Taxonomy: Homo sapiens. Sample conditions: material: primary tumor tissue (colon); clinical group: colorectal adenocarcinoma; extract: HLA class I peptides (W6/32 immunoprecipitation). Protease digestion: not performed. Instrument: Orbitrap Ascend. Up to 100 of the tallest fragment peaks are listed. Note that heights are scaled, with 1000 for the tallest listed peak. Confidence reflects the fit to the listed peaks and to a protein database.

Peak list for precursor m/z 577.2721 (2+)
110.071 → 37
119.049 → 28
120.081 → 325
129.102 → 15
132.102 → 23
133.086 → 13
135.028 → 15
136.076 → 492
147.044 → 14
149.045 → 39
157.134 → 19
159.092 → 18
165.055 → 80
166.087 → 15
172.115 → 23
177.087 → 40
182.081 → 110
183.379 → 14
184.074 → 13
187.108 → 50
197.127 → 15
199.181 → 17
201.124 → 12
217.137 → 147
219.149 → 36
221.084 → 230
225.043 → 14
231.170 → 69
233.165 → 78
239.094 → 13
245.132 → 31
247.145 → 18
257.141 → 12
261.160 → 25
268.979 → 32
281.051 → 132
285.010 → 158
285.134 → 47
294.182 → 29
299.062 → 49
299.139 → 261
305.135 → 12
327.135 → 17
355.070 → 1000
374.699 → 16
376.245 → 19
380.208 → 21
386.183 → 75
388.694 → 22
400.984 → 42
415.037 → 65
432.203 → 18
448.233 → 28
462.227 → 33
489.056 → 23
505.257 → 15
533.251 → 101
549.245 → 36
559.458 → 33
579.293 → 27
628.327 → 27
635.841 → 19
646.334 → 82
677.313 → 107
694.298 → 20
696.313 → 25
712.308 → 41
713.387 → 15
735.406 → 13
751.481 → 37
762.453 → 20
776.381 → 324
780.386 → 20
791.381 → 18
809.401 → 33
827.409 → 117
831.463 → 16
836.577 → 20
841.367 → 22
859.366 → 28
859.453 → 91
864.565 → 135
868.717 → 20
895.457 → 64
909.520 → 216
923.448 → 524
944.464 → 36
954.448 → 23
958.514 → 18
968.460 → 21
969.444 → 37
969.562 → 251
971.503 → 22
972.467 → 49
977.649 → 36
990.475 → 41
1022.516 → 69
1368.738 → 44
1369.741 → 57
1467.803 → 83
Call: YYTFHFLY
Match confidence: near certain
Other possibilities: n/a
PTMs: none | Formula: C61H72N10O13 | Mass error: +1.4 ppm | Share of listed intensity explained: 26% | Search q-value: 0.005 | Source protein: F-box only protein 3 (FBXO3, Q9UK99) | Position in protein: 379-386 | Species: Homo sapiens | Precursor neutral mass: 1152.530 Da | Stretches of unproven order: T3-F4, F6-L7
Ions assigned:
- 182.08: y1
- 579.29: y4
- 827.41: y6
- 990.48: y7
- 327.14: b2
- 712.31: b5
- 972.47: b7
- 809.40: y6-H2O
- 694.30: b5-H2O
- 841.37: b6-H2O
- 954.45: b7-H2O
- 299.14: a2
- 944.46: a7
- 386.18: int. TFH
- 432.20: int. FHF
- 533.25: int. TFHF
- 549.25: int. YTFH
- 110.07: imm(H)
- 120.08: imm(F)
- 136.08: imm(Y)